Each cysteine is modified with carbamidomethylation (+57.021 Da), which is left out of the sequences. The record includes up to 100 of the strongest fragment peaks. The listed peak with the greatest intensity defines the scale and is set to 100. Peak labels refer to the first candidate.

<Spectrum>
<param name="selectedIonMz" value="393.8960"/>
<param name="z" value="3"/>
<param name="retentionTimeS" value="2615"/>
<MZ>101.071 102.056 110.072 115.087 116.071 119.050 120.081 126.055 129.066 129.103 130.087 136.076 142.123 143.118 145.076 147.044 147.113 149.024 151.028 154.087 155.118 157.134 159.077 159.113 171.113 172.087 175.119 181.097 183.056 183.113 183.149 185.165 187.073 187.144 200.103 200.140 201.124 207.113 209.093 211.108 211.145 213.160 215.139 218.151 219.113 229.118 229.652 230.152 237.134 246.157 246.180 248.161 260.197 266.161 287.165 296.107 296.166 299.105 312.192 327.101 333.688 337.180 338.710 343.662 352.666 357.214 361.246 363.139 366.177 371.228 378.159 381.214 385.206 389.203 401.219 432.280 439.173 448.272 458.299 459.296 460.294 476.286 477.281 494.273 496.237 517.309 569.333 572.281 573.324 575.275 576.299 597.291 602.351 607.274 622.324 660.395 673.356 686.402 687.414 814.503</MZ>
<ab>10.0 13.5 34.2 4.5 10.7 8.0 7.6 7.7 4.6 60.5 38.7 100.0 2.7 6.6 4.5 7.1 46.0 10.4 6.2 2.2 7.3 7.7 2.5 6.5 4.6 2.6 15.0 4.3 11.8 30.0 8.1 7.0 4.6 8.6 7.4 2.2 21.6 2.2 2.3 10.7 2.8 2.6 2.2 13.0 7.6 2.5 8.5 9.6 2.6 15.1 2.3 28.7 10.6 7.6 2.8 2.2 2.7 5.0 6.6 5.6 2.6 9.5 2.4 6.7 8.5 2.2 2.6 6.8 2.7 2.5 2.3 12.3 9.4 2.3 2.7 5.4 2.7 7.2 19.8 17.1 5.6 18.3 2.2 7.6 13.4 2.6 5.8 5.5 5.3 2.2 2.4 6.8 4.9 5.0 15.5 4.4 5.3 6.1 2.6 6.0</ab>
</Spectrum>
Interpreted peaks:
a1: 102.056
immonium H: 110.072
y2-NH3²⁺: 116.071
y1-H2O: 129.103
y1-NH3: 130.087
y1: 147.113
a2: 201.124
b2-H2O: 211.108
b2: 229.118
y4²⁺: 229.652
y2-H2O: 230.152
y2: 248.161
internal PIT: 312.192
internal KVE: 357.214
y3: 361.246
b3: 366.177
b7-H2O²⁺: 401.219
y4: 458.299
y8²⁺: 476.286
b4: 494.273
y9-NH3²⁺: 517.309
y5-H2O: 569.333
y6: 686.402
y7: 814.503
What it could be: {"(ac)-SVHKVEPITK": "85%"}
Chemical formula: C53H90N14O16
Precursor error: +0.2 ppm
Intensity explained: 39%
Observed mass: 1178.666 Da

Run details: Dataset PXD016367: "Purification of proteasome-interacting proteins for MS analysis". Taxonomy: Homo sapiens. The study screens for proteins that interact with the proteasome in human HCT116 cells. Cells with an endogenous PSMD6-EGFP-3xFLAG knock-in and untagged wild-type cells were formaldehyde cross-linked, and proteasome complexes were affinity-purified with anti-FLAG beads for LC-MS/MS, with wild type as the background control. Formaldehyde cross-linking, lysis with bortezomib, anti-FLAG agarose pull-down, 3xFLAG peptide elution, decrosslinking in LDS buffer, short SDS-PAGE, in-gel trypsin digestion, LC-MS/MS on Q Exactive. Conditions of this sample: strain: HCT116; material: cells; genotype: PSMD6-EGFP-3xFLAG knock-in (homozygous); treatment: formaldehyde cross-linking 0.2%; extract: anti-FLAG pull-down, FLAG peptide elution. The protease used was trypsin. The peptide ions were fragmented by HCD; the mass spectrometer was Q Exactive.